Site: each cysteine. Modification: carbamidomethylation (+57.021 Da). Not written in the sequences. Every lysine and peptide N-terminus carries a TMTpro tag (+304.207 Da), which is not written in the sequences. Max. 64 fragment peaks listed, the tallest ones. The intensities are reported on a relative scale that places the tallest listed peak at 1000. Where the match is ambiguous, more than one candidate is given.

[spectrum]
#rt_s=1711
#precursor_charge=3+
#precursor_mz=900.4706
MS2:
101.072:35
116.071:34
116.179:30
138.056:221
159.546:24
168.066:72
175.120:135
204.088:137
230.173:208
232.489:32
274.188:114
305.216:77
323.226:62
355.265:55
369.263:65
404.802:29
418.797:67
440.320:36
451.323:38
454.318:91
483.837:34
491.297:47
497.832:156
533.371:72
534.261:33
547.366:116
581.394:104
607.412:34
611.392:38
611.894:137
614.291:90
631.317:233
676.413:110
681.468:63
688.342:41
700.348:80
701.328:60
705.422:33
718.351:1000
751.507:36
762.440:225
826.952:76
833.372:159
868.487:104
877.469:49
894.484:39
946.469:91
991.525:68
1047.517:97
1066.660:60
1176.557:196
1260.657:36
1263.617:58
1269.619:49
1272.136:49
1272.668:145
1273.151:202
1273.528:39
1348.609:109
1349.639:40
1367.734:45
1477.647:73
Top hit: KVASVEEGDETLDSPGSQSR (0.99)
Modifications: only the fixed ones | Explained intensity: 62% | Backbone bonds with an ion: 15 of 19 | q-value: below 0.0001 | Taxon: Mus musculus | Measured neutral mass: 2698.390 Da
Annotation: imm(Q) at 101.072, y1 at 175.120, tag ion at 305.216, b1 2+ at 369.263, b2 2+ at 418.797, b3 2+ at 454.318, b4 2+ at 497.832, y5 at 534.261, b5 2+ at 547.366, b6 2+ at 611.894, y6-NH3 at 614.291, y6 at 631.317, b7 2+ at 676.413, y7-H2O at 700.348, y7-NH3 at 701.328, y7 at 718.351, b9 2+ at 762.440, b10 2+ at 826.952, y8 at 833.372, b11-H2O 2+ at 868.487, b11 2+ at 877.469, p-H2O 3+ at 894.484, y9 at 946.469, b13 2+ at 991.525, y10 at 1047.517, y11 at 1176.557, y13 at 1348.609, y14 at 1477.647

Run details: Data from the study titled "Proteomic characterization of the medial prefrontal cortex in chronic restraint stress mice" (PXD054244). In terms of species, the sample is from Mus musculus. Conditions of this sample: material: medial prefrontal cortex. Proteins were cut into peptides with trypsin. MS instrument: Orbitrap Fusion Lumos.